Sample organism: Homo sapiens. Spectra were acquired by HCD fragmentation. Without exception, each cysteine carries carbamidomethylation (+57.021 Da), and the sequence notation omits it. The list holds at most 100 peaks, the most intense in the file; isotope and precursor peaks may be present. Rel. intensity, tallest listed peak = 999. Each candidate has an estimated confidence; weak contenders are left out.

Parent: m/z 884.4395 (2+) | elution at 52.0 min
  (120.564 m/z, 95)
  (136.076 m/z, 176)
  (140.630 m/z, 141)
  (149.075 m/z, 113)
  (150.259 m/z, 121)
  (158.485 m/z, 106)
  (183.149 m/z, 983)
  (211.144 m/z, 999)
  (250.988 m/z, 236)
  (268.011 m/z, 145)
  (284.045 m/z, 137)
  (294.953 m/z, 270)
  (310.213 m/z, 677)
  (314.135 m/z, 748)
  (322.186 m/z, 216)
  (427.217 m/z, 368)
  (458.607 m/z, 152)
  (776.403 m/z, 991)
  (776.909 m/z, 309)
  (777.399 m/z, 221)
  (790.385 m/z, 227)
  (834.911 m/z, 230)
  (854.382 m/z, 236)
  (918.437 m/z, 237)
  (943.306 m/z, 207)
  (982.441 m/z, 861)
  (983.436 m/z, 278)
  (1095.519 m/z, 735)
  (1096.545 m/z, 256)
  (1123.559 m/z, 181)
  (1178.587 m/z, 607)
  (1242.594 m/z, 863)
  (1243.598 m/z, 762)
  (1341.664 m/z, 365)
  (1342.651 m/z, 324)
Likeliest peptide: SEPIVFLQQM[Oxidation]QEFR
Confidence: 0.99
Modified residues: oxidation on M10
Theoretical neutral mass: 1766.8662 Da
Precursor mass error: -1.0 ppm
Matched intensity: 77%
Protein match: E3 ubiquitin-protein ligase TRIM13 (TRIM13, O60858)
Protein's organism: Homo sapiens
Order not fixed by the main ion series: S1-E2, Q9-E12, F13-R14
Annotated peaks: int(PI) at 211.144; y12++ at 776.403; int(PI-CO) at 183.149; y9 at 1242.594; y7 at 982.441; y9 iso1 at 1243.598; b3 at 314.135; y8 at 1095.519; int(PIV) at 310.213; y9-CH4SO at 1178.587; b4 at 427.217; y10 at 1341.664; y12++ iso1 at 776.909; y7 iso1 at 983.436; y7-CH4SO at 918.437; y6 at 854.382; y6-CH4SO at 790.385; y2 at 322.186